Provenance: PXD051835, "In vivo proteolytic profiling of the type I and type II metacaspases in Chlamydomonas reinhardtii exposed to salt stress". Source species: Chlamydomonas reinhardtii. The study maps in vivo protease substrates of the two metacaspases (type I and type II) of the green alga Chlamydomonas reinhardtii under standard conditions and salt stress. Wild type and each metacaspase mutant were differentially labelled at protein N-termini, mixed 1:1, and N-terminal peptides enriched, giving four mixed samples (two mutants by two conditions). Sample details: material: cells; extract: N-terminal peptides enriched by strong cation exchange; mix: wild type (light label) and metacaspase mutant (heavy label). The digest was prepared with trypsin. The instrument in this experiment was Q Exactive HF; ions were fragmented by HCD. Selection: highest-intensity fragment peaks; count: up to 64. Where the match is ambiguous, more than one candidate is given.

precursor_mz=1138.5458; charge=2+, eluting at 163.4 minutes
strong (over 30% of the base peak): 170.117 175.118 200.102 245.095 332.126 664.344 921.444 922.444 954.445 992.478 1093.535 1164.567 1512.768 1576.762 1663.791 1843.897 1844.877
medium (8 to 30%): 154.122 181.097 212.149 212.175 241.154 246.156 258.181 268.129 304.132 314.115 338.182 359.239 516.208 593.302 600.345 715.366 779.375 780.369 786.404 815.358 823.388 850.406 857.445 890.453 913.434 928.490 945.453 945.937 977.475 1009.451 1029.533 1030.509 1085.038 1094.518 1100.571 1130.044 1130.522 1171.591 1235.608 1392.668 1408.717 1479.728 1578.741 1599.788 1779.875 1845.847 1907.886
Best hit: RVAQPMSPSSAATAAADASM[Oxidation]LAR, probability 0.99
Modified residues: oxidation on M20 | Monoisotopic mass: 2275.1049 Da | Error: -12.2 ppm | Matched intensity: 28% | Backbone bonds with an ion: 12 of 22 | Organism: Chlamydomonas reinhardtii | Order not shown by the fragments: R1-S10, S19-M20
Peak labels: y1 = 175.118, y2 = 246.156, y3 = 359.239, y5 = 593.302, y6-CH4SO = 600.345, y6 = 664.344, y7 = 779.375, y8-CH4SO = 786.404, y8 = 850.406, y9-CH4SO = 857.445, y9 = 921.444, y10 = 992.478, y11-CH4SO = 1029.533, y11 = 1093.535, y12-CH4SO = 1100.571, p-NH3 2+ = 1130.044, y12 = 1164.567, y13 = 1235.608, b16-H2O = 1479.728